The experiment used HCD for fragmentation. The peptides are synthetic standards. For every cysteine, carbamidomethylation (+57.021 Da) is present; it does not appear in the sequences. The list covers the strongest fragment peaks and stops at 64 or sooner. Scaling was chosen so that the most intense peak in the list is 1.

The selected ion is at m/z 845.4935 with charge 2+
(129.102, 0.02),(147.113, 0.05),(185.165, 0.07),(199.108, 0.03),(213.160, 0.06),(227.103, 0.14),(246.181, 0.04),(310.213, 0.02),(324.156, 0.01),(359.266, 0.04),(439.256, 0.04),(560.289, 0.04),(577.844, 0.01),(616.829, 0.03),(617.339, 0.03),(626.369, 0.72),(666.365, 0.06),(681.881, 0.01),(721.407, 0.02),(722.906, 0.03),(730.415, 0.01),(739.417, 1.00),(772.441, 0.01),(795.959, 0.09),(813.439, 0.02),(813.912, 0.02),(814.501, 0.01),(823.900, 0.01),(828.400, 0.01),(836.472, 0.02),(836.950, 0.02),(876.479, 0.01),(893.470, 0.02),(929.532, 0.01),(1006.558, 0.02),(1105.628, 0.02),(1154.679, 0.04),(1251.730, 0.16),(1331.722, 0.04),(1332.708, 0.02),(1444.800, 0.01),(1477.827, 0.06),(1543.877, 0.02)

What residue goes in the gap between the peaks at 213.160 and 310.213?
The observed gap, 97.053, agrees with the residue mass of proline (P), 97.053.

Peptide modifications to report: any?
No reportable modification.

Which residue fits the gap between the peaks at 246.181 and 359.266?
Subtraction gives 113.085, which matches the residue mass of leucine or isoleucine (L/I) (113.084).

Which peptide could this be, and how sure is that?
1) VLPEPPKDVQLDLVK [confident, 99%]

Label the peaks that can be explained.
129.102	y1-H2O
147.113	y1
185.165	a2
199.108	PE-CO internal
213.160	b2
227.103	PE internal
246.181	y2
310.213	b3
324.156	PEP internal
359.266	y3
439.256	b4
577.844	y10²⁺
626.369	y11²⁺
666.365	b12²⁺
681.881	y12-H2O²⁺
722.906	b13²⁺
730.415	y13-H2O²⁺
739.417	y13²⁺
772.441	b14²⁺
795.959	y14²⁺
814.501	y7
876.479	b8
929.532	y8
1154.679	y10
1251.730	y11
1331.722	b12
1444.800	b13
1477.827	y13
1543.877	b14

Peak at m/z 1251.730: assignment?
m/z: 1251.730 | Ion: y11 | Description: the last 11 residues (PPKDVQLDLVK), charge 1+

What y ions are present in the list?
y1, y2, y3, y7, y8, y10, y11, y13 and y14.

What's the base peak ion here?
The peak at m/z 739.417 is y13²⁺: the last 13 residues (PEPPKDVQLDLVK), charge 2+.

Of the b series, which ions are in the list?
b2, b3, b4, b8, b12, b13 and b14.